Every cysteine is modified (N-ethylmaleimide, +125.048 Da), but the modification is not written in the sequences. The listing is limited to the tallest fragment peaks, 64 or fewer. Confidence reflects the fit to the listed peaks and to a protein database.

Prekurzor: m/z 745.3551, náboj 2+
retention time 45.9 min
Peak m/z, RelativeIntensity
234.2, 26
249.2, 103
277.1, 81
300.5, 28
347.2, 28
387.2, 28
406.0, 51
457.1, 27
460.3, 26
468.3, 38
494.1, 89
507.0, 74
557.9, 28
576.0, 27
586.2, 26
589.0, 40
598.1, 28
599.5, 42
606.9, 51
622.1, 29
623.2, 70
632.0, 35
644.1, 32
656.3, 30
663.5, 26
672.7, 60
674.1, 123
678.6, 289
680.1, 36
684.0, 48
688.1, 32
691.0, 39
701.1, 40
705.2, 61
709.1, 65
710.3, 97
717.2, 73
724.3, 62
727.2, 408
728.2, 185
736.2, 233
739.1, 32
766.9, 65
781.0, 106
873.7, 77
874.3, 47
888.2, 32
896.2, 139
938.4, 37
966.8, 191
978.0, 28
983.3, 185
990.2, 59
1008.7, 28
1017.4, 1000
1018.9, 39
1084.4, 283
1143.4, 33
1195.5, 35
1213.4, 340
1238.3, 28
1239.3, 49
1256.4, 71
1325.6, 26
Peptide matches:
* YLETSDGTEFISK: 0.99
Mods: none; Formula: C66H100N14O25; Theoretical neutral mass: 1488.6984 Da; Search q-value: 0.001
Interpreted peaks: 347.2: y3+; 494.1: y4+; 623.2: y5+; 724.3: y6+; 896.2: y8+; 983.3: y9+; 1084.4: y10+; 1213.4: y11+; 277.1: b2+; 406.0: b3+; 507.0: b4+; 709.1: b6+; 1143.4: b10+; 1256.4: b11+; 1195.5: y11-H2O+; 1238.3: b11-H2O+; 249.2: a2+; 736.2: parent-H2O++

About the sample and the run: The protease here was trypsin. Fragmentation: CID; instrument: Orbitrap Fusion Lumos. Expect fragment mass errors of up to 0.5 m/z.